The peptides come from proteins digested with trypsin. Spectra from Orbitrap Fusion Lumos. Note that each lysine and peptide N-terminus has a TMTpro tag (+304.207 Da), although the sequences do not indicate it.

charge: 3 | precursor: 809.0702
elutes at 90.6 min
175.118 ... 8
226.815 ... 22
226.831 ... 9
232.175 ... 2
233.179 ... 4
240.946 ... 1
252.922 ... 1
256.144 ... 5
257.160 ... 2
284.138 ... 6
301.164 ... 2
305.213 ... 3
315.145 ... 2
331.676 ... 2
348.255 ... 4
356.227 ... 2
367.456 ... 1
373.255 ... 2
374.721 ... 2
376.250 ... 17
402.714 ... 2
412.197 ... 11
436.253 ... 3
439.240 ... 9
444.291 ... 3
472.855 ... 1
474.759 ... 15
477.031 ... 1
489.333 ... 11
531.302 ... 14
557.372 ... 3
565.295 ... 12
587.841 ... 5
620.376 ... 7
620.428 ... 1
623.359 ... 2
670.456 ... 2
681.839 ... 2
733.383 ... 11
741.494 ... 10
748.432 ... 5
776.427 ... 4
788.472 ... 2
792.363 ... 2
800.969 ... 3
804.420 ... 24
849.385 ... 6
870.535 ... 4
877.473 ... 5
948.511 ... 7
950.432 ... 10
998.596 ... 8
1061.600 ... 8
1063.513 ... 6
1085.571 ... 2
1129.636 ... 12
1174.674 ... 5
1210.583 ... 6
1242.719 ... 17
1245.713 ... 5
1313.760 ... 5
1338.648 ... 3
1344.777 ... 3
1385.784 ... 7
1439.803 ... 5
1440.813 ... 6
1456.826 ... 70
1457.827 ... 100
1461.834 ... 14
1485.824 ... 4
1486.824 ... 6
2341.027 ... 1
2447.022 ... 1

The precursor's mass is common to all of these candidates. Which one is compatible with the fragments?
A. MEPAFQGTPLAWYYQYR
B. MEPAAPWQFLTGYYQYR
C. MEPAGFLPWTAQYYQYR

The answer is B, MEPAAPWQFLTGYYQYR.

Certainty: 99%
Ions assigned:
  175.118 y1
  792.363 y5
  849.385 y6
  950.432 y7
  1063.513 y8
  1210.583 y9
  1338.648 y10
  436.253 b1
  565.295 b2
  733.383 b4
  804.420 b5
  776.427 a5
  305.213 cleaved tag